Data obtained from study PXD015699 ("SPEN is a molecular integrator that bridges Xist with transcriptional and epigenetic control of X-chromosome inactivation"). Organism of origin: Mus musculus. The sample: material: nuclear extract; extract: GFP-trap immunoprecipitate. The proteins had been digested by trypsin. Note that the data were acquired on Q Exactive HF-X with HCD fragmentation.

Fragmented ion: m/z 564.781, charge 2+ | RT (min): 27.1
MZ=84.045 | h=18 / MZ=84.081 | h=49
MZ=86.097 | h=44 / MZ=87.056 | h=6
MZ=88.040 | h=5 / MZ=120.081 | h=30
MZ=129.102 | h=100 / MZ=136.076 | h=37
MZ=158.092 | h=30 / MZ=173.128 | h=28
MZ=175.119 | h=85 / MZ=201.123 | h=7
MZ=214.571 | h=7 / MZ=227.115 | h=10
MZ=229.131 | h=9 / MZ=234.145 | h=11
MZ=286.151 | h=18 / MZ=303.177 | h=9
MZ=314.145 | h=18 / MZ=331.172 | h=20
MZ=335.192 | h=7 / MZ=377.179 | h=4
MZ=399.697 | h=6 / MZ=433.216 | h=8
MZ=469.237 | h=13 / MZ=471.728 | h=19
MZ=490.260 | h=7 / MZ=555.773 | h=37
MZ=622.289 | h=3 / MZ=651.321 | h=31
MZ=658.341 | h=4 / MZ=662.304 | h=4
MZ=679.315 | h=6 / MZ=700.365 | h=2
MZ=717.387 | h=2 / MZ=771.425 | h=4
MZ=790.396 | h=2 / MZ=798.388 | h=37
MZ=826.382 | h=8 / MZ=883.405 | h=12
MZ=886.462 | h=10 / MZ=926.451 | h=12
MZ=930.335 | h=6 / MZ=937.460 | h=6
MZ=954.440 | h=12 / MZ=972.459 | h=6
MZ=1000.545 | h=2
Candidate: SSRFSGGFGAR - very high, 99%
Modified residues: none
Calculated mass: 1127.5472 Da
Share of listed intensity explained: 51%
Bonds covered: 7 of 10
Source protein: ATP-dependent RNA helicase DDX3X (Ddx3x, Q62167)
Residues: 590-600
Protein's organism: Mus musculus
Neutral mass: 1127.547 Da
Order not shown by the fragments: S1-R3, S5-G6
Matched peaks: Imm-F at 120.081, y1-NH3 at 158.092, y1 at 175.119, y2-NH3 at 229.131, y3-NH3 at 286.151, y3 at 303.177, b3-NH3 at 314.145, b3 at 331.172, y8++ at 399.697, y4-NH3 at 433.216, y9-NH3++ at 469.237, p-H2O++ at 555.773, b6 at 622.289, y7 at 651.321, b7 at 679.315, y8 at 798.388, b8 at 826.382, b9 at 883.405, a10 at 926.451, y9-NH3 at 937.460, b10 at 954.440